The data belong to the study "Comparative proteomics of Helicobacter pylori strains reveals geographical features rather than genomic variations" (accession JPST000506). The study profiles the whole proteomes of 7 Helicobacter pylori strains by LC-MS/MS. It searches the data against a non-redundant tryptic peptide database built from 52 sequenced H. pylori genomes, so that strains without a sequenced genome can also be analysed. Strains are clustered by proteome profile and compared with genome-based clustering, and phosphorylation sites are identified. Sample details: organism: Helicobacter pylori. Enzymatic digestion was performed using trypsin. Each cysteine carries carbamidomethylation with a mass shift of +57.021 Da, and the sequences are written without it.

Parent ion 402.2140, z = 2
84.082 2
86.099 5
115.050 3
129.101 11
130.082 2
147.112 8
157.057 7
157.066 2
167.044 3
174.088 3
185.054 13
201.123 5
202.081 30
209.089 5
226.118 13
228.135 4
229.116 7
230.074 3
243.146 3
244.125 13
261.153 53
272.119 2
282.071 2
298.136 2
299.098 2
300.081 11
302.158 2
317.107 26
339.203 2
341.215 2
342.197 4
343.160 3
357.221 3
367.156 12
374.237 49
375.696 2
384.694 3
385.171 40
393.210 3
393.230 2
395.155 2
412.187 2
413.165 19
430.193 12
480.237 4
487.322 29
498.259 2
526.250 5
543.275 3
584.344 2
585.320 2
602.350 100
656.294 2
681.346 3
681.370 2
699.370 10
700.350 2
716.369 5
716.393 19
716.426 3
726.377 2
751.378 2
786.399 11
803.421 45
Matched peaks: {"602.350": "y5", "261.153": "y2", "374.237": "y3", "803.421": "prec", "202.081": "b2", "487.322": "y4", "317.107": "b3", "413.165": "b4-NH3", "716.393": "y6", "185.054": "b2-NH3", "244.125": "y2-NH3", "430.193": "b4", "300.081": "b3-NH3", "129.101": "y1-H2O", "699.370": "y6-NH3", "147.112": "y1", "229.116": "internal-DL", "526.250": "b5-NH3", "201.123": "internal-DL-CO", "86.099": "immonium L/I", "228.135": "internal-IN", "343.160": "internal-NDL", "543.275": "b5", "174.088": "a2", "393.210": "prec-H2O++", "230.074": "internal-ND", "584.344": "y5-H2O", "585.320": "y5-NH3", "412.187": "b4-H2O", "299.098": "b3-H2O", "341.215": "internal-LIN"}
Likeliest peptide: SNDLINK
How sure: 99%
PTMs: none
Chemical formula: C33H58N10O13
Calculated monoisotopic mass: 802.4185 Da
Explained intensity: 76%
Residues whose order the peaks leave open: none